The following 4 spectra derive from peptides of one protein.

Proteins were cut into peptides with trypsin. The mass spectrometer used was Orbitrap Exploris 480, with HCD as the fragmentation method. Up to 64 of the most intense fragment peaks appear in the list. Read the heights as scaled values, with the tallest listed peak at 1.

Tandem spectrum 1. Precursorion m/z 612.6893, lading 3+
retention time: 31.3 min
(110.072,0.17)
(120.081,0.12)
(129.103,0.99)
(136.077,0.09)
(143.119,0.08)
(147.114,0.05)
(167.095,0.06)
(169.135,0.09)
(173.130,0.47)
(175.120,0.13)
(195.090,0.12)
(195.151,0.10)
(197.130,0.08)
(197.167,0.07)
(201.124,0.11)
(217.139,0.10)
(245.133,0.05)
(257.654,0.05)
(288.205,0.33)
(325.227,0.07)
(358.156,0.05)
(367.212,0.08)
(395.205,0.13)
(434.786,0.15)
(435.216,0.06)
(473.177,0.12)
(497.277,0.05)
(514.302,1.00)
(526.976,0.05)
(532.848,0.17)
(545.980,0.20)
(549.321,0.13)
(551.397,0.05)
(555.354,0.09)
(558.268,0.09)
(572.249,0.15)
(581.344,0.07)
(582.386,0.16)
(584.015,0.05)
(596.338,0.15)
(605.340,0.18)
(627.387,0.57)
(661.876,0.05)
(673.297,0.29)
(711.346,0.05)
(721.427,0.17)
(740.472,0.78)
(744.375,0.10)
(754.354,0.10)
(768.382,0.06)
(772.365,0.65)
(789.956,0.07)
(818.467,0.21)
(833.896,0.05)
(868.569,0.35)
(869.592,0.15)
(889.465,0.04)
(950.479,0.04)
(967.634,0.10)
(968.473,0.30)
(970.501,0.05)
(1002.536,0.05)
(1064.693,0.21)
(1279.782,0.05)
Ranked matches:
* SLGHYDVPVKLLPELR | 99%
Fragment annotation:
514.30,y4
740.47,y6
772.37,b7
627.39,y5
173.13,a2
868.57,y7
288.21,y2
673.30,b6
818.47,y14(2+)
1064.69,y9
545.98,y14(3+)
605.34,b11(2+)
532.85,y9(2+)
721.43,y12(2+)
110.07,Imm-H
582.39,y10(2+)
596.34,b11-18(2+)
434.79,y7(2+)
175.12,y1
395.21,b4
195.09,GH internal
473.18,GHYD internal
201.12,b2
967.63,y8
744.38,a7
754.35,b7-18
136.08,Imm-Y
558.27,b5
169.14,VP-28 internal
367.21,a4
197.13,VP internal
789.96,y13(2+)
325.23,PVK internal
435.22,b8(2+)
167.10,GH-28 internal
358.16,GHY internal
526.98,y13(3+)
257.65,y4(2+)
661.88,b12(2+)
551.40,PVKLL internal
497.28,y4-17
950.48,b9-18

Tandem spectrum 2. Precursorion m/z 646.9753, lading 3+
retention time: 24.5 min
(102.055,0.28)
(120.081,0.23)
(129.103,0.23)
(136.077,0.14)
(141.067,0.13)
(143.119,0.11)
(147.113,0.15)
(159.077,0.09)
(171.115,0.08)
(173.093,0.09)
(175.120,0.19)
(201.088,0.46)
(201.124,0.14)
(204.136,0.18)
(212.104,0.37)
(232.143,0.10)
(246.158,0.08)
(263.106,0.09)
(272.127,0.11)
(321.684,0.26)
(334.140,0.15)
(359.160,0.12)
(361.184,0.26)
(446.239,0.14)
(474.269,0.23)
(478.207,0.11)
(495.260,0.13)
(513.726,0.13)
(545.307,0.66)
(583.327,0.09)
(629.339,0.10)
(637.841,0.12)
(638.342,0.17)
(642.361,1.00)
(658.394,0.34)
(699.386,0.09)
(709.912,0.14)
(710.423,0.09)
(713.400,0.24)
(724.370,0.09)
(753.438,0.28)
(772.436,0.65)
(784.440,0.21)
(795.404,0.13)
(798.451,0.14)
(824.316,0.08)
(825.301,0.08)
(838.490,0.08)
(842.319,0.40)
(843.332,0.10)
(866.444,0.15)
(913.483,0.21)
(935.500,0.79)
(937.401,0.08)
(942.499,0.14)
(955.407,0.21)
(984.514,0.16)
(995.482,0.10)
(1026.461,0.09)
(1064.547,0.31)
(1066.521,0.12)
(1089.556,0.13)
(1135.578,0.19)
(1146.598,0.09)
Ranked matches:
* QGGPEDEEIAEAAPVAEAR | 99%
Fragment annotation:
642.36,y6
545.31,y5
842.32,b8
212.10,GGP internal
102.06,Imm-E
321.68,y6(2+)
713.40,y7
913.48,y9
784.44,y8
955.41,b9
175.12,y1
984.51,y10
446.24,y4
272.13,AEA internal
825.30,b8-17
937.40,b9-18
246.16,y2
824.32,b8-18
Likely interfering peptide: GTAEYNLALGER/2 at m/z 647.33, with b2 159.08, b4 359.16, y3 361.18, y4 474.27, y6 658.39, y7 772.44, y8 935.50, y9 1064.55, y10 1135.58

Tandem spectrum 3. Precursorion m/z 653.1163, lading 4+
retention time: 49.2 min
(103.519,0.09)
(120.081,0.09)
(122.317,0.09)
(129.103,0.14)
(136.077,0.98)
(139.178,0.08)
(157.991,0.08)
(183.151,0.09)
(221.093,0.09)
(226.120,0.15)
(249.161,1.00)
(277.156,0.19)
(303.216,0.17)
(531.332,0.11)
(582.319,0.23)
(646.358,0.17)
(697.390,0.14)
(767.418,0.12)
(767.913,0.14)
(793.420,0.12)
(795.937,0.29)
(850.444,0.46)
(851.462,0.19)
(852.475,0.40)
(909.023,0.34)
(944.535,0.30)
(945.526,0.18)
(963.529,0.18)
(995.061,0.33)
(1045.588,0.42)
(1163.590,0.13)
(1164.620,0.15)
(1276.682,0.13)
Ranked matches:
* LYGSVTTAIIADKLAELGFDIDRK | 99%
Fragment annotation:
249.16,a2
136.08,Imm-Y
850.44,y7
1045.59,y19(2+)
852.48,y15(2+)
909.02,b18(2+)
995.06,y18(2+)
944.54,y17(2+)
795.94,y14(2+)
582.32,y10(2+)
277.16,b2
963.53,y8
945.53,y8-18
646.36,y5
303.22,y2
129.10,y1-18
697.39,y19(3+)
1163.59,y10
1276.68,y11
793.42,b8
531.33,y4
221.09,YG internal
120.08,Imm-F

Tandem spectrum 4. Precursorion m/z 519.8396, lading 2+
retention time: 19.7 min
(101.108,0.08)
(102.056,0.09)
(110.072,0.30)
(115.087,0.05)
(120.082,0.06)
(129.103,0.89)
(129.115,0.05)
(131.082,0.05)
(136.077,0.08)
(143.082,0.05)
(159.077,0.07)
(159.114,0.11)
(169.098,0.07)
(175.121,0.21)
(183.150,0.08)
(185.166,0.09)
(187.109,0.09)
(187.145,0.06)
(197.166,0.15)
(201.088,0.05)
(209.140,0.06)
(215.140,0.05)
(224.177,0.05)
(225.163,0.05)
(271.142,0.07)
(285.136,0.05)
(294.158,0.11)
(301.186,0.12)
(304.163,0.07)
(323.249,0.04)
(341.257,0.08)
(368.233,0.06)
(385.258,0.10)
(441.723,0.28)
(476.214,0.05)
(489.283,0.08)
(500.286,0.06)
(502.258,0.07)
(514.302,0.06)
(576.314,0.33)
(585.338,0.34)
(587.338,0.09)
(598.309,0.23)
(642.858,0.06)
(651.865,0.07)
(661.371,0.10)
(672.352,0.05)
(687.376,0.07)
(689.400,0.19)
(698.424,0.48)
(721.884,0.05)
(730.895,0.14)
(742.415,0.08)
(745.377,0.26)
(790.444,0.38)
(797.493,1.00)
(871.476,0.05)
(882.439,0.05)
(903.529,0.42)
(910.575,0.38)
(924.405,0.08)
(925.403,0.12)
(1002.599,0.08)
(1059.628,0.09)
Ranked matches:
* KIVLAEPIR | 99%
Fragment annotation:
797.49,y7
698.42,y6
910.58,y8
585.34,y5
175.12,y1
385.26,y3
102.06,Imm-E
341.26,b3
101.11,a1
514.30,y4
368.23,y3-17
224.18,b2-18
129.12,Imm-R
225.16,b2-17
323.25,b3-18
Likely interfering peptide: VSAENGVLTISGERK/3 at m/z 520.62, with b2 187.11, y4 489.28, y5 576.31, y6 689.40, y7 790.44, y8 903.53, y9 1002.60, y10 1059.63

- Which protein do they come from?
  Large ribosomal subunit protein bL9 (rplI, A0A4P6HLC9, Solidesulfovibrio carbinolicus).

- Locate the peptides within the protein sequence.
  LYGSVTTAIIADKLAELGFDIDRK (89-112), KIVLAEPIR (113-121), SLGHYDVPVKLLPELR (122-137), QGGPEDEEIAEAAPVAEAR (147-165).

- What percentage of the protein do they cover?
  Coverage 38% (68/177 residues).